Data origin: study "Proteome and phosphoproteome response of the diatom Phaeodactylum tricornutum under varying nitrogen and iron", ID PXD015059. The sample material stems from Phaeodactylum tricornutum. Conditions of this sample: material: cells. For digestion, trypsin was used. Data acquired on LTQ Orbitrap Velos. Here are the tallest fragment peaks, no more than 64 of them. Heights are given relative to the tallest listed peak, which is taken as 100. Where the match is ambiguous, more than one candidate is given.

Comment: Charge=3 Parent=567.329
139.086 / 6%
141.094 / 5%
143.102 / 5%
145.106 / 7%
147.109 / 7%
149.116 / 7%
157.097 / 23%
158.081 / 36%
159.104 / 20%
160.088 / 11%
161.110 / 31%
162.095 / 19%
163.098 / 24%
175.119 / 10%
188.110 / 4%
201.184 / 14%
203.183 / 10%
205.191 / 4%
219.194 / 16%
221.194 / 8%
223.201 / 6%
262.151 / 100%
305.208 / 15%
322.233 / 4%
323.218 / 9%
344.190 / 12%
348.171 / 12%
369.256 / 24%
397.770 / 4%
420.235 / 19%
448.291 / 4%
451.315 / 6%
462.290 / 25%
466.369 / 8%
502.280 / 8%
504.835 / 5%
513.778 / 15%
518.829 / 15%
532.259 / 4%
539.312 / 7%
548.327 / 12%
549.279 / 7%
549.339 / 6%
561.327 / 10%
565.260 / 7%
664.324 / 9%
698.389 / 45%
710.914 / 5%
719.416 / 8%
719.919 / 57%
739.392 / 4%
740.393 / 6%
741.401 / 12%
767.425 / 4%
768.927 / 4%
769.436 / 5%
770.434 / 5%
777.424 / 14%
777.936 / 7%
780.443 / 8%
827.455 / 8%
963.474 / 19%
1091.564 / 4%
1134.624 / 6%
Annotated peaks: {"175.119": "y(1)", "262.151": "y(2)", "369.256": "b(1)^2+", "397.770": "b(2)^2+", "462.290": "b(3)^2+", "518.829": "b(4)^2+", "561.327": "p-18^3+", "565.260": "y(5)", "664.324": "y(6)", "710.914": "b(8)-18^2+", "719.919": "b(8)^2+", "963.474": "y(9)"}
Peptide: [+304.2054]-K[+304.2054]GEIVTSDSR
Confidence in the match: 99%
Chemical formula: C58[13C]14H126N20[15N]2O24 | Share of listed intensity explained: 34% | Bonds covered: 7 of 9 | Protein match: ATP synthase subunit alpha, chloroplastic (atpA, A0T0F1) | Taxon: Phaeodactylum tricornutum | Cleavage: one end was not made by the enzyme | Residues whose order the peaks leave open: T6-D8